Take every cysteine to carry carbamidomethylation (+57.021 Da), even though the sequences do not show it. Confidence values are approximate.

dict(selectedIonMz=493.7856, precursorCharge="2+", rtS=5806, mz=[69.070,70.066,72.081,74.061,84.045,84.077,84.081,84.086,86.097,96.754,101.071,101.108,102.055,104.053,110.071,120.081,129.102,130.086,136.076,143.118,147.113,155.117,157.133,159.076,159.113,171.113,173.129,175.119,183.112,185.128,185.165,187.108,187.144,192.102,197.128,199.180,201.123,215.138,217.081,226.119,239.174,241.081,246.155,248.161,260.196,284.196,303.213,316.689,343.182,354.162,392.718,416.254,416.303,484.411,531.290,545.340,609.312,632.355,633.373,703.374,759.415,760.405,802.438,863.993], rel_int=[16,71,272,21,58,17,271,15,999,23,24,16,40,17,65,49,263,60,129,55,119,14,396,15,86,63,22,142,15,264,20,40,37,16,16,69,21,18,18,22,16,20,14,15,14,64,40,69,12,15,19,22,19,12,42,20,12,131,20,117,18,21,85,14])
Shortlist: {"AIVATDVAAR": "confident"}
Modifications: none
Molecular formula: C42H75N13O14
Precursor mass error: +1.0 ppm
Intensity explained: 55%
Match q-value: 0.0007
Protein: RNA helicase (TRIADDRAFT_55837, B3RW01)
Position in protein: 378-387
Measured neutral mass: 985.557 Da
Order taken from the database: A1-I2, A4-T5, V7-A8
Fragment matches: 175.119 y1; 246.155 y2; 416.254 y4; 531.290 y5; 703.374 y7; 802.438 y8; 185.128 b2; 284.196 b3; 343.182 y7-H2O++; 392.718 y8-H2O++; 157.133 a2; 143.118 internal VA-CO; 171.113 internal VA; 217.081 internal TD; 72.081 imm V; 74.061 imm T; 86.097 imm L/I

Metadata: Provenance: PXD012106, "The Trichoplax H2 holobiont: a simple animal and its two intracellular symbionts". The sample was obtained from Trichoplax sp. H2. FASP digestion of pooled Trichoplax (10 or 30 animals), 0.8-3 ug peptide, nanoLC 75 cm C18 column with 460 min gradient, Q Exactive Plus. Recorded for this sample: material: whole animals. Digestion: trypsin. Peptides were fragmented with HCD.